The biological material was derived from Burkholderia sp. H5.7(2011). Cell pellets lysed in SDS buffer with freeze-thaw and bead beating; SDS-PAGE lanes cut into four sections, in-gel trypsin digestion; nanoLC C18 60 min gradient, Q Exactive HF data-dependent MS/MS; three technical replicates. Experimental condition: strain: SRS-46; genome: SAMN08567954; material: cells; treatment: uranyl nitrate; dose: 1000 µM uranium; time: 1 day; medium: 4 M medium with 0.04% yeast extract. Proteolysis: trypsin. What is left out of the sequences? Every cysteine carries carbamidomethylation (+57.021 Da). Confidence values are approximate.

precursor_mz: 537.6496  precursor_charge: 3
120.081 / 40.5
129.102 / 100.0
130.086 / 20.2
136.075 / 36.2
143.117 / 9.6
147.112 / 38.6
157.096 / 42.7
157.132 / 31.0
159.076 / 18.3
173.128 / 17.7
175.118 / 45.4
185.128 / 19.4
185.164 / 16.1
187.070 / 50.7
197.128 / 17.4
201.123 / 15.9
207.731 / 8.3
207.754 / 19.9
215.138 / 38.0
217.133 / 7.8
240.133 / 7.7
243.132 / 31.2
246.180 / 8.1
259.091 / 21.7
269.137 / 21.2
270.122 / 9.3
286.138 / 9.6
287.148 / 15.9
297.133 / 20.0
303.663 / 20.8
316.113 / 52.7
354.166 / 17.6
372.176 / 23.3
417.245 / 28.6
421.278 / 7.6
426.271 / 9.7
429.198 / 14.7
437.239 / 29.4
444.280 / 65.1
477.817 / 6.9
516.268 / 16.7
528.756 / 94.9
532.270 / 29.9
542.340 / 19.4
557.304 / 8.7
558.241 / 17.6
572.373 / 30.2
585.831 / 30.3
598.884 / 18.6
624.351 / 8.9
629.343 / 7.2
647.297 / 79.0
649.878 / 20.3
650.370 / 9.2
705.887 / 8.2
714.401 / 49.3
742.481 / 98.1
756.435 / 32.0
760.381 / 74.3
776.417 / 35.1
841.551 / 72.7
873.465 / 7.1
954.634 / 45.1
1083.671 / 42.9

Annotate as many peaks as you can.
y1 +K: 147.11
y2 +V: 246.18
y4 +PT: 444.28
y5 +K: 572.37
y7 +GI: 742.48
y8 +V: 841.55
y8(2+): 421.28
y9 +I: 954.63
y9(2+): 477.82
y10 +E: 1083.67
y10(2+): 542.34
y11(2+) +I: 598.88
y14(2+) +GEE: 756.44
b2 +VG: 157.10
b3 +E: 286.14
y1-17: 130.09
y4-18: 426.27
b12-17(2+): 624.35
a2: 129.10
GEE internal: 316.11
EEI-18 internal: 354.17
EEI internal: 372.18
GEEI internal: 429.20

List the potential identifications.
VGEEIEIVGIKPTVK
Confidence in the match: firm

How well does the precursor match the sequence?
The calculated value is m/z 537.6503, and the resulting error is -1.3 ppm.